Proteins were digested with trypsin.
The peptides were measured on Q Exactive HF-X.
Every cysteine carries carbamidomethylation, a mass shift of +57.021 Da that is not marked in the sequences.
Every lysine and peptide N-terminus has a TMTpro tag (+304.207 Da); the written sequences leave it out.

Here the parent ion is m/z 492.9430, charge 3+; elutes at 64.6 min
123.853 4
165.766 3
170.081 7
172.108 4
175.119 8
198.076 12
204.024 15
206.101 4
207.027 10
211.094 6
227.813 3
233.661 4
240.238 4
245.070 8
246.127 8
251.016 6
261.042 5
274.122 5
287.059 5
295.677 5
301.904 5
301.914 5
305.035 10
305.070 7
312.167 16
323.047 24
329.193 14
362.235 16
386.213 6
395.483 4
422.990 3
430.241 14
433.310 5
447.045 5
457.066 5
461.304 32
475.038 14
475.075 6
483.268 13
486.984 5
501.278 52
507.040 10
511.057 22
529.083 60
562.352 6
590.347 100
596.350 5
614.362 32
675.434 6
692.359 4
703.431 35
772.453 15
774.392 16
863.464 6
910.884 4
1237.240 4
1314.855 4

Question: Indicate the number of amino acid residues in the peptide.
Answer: The peptide is 11 residues long.

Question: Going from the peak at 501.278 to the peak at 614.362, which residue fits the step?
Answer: Observed difference: 113.084. Matching residue: leucine or isoleucine (L/I). Residue mass: 113.084.

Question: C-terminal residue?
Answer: R, that is, arginine.

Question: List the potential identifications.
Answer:
#1 GVEICIATPGR, 99%

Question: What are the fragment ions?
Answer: 175.119 y1+, 329.193 y3+, 430.241 y4+, 501.278 y5+, 614.362 y6+, 774.392 y7+, 362.235 b1+, 461.304 b2+, 590.347 b3+, 703.431 b4+, 863.464 b5+, 312.167 y3-NH3+, 483.268 y5-H2O+, 596.350 y6-H2O+, 433.310 a2+, 562.352 a3+, 675.434 a4+, 246.127 int IC-CO, 274.122 int IC

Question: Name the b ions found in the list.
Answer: b1, b2, b3, b4 and b5.

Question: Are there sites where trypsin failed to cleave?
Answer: No missed cleavages.

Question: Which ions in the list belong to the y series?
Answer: y1, y3, y4, y5, y6 and y7.

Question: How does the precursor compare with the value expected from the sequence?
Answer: Error -1.3 ppm vs. calculated m/z 492.9436.